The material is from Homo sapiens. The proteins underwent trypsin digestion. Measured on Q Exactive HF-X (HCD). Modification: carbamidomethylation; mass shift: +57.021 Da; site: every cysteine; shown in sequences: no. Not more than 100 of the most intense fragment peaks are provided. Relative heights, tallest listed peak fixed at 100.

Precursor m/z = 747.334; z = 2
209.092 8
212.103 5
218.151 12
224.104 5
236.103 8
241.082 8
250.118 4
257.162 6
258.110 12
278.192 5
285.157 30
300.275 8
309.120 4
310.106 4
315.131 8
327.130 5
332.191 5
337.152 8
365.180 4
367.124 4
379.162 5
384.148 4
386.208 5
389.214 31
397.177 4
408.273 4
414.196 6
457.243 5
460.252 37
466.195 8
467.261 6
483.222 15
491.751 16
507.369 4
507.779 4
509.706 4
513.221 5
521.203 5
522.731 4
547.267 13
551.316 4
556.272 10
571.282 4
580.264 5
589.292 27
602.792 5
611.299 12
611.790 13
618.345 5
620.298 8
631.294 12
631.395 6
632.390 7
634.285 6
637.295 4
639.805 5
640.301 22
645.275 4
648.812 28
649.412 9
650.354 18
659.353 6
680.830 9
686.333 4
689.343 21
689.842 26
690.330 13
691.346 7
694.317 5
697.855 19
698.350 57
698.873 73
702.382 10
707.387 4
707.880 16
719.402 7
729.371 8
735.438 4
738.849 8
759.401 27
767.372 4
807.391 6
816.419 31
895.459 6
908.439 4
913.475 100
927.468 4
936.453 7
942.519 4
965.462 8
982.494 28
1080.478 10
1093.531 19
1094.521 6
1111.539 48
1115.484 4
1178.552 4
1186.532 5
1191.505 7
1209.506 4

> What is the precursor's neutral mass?
The m/z less the proton mass (1.00728), all multiplied by 2, is 1492.653 Da.

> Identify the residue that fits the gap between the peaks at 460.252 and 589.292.
Delta = 129.040; match: glutamate (E) (residue mass 129.043).

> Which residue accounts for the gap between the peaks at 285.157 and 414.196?
Gap: 129.039 | Match: glutamate (E) | Residue mass: 129.043

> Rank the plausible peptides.
VGQES[Phospho]PGGLEAGNAK
ID confidence: high, 99%

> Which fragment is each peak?
  218.151 y2 +AK
  332.191 y3 +N
  389.214 y4 +G
  460.252 y5 +A
  589.292 y6 +E
  702.382 y7 +L
  759.401 y8 +G
  816.419 y9 +G
  913.475 y10 +P
  457.243 y10++
  1080.478 y11 +S[Phospho]
  1209.506 y12 +E
  285.157 b3 +VGQ
  414.196 b4 +E
  571.282 y6-H2O
  895.459 y10-H2O
  982.494 y11-H3PO4
  491.751 y11-H3PO4++
  1111.539 y12-H3PO4
  1191.505 y12-H2O
  556.272 y12-H3PO4++
  620.298 y13-H3PO4++
  648.812 y14-H3PO4++
  397.177 b4-NH3
  483.222 b5-H3PO4
  580.264 b6-H3PO4
  637.295 b7-H3PO4
  694.317 b8-H3PO4
  807.391 b9-H3PO4
  936.453 b10-H3PO4
  1178.552 b13-H3PO4
  257.162 a3
  698.350 prec-H3PO4++
  212.103 PGG internal
  258.110 QE internal
  315.131 GQE internal

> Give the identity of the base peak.
What appears at m/z 913.475 is y10, namely the last 10 residues (PGGLEAGNAK), charge 1+.